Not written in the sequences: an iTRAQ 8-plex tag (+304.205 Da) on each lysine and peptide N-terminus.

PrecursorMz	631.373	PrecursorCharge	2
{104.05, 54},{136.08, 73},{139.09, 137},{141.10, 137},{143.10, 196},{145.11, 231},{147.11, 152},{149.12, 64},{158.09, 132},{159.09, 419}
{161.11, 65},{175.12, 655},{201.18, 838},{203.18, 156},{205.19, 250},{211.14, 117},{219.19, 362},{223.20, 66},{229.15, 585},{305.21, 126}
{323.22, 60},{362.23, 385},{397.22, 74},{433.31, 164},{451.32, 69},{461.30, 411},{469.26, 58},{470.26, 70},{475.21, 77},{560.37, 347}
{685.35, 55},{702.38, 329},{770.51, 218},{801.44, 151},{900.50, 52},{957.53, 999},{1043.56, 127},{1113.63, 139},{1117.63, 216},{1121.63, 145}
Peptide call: GVVPLWMR (prob. 99%)
Neutral mass: 1260.731 Da
Peak annotations: 175.12 [y1]; 159.09 [imm. W]; 461.30 [b2]; 362.23 [b1]; 560.37 [b3]; 702.38 [y5]; 770.51 [b5]; 433.31 [a2]; 801.44 [y6]; 158.09 [y1-NH3]; 475.21 [y3-NH3]; 397.22 [internal PLW]; 685.35 [y5-NH3]; 104.05 [imm. M]; 900.50 [y7]

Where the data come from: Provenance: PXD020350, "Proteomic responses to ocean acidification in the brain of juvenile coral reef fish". Taxonomy: Acanthochromis polyacanthus. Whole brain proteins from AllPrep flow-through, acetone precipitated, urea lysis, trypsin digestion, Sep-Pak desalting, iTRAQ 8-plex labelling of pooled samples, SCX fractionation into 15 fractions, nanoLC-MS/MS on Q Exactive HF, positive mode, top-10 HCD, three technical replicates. Protein cleavage by trypsin. For these measurements the instrument was Q Exactive HF.